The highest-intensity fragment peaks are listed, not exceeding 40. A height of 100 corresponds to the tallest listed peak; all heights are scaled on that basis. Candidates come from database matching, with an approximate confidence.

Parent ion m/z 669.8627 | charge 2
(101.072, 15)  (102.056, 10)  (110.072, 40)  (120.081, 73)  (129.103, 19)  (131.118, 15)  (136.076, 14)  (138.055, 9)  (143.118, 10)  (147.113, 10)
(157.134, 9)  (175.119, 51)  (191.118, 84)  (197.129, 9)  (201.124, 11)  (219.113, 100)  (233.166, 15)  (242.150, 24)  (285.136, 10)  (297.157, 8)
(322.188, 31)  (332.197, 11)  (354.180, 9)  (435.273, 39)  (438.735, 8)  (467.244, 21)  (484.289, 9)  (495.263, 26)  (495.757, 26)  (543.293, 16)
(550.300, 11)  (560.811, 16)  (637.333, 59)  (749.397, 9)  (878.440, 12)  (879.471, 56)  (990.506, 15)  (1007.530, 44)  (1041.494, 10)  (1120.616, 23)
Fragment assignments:
  175.119 y1 +R
  322.188 y2 +F
  435.273 y3 +L
  550.300 y4 +D
  637.333 y5 +S
  879.471 y6 +K(gg)
  1007.530 y7 +Q
  1120.616 y8 +I
  560.811 y8^2
  219.113 b2 +AF
  332.197 b3 +I
  990.506 y7-17
  495.263 y7-18^2
  495.757 y7-17^2
  191.118 a2
  242.150 IQ internal
  484.289 IQK(gg) internal
  101.072 immonium Q
  120.081 immonium F
Candidate sequences:
- AFIQK(gg)SDLFR (near certain, 99%)
Share of listed intensity explained: 72%
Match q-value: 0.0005
Taxon: Homo sapiens
Measured neutral mass: 1337.711 Da
Order not fixed by the main ion series: A1-F2

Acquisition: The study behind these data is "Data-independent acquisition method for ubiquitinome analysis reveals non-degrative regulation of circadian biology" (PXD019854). In terms of species, the sample is from Homo sapiens. Sample details: strain: U2OS; material: cells; treatment: MG132 (proteasome inhibitor); dose: 10 µM; time: 4 h; medium: DMEM with 10% fetal bovine serum; extract: diGly (K-ε-GG) antibody enrichment; fraction: pool P2. The peptides come from proteins digested with trypsin. Mass spectrometer: Q Exactive. Fragmentation method: HCD.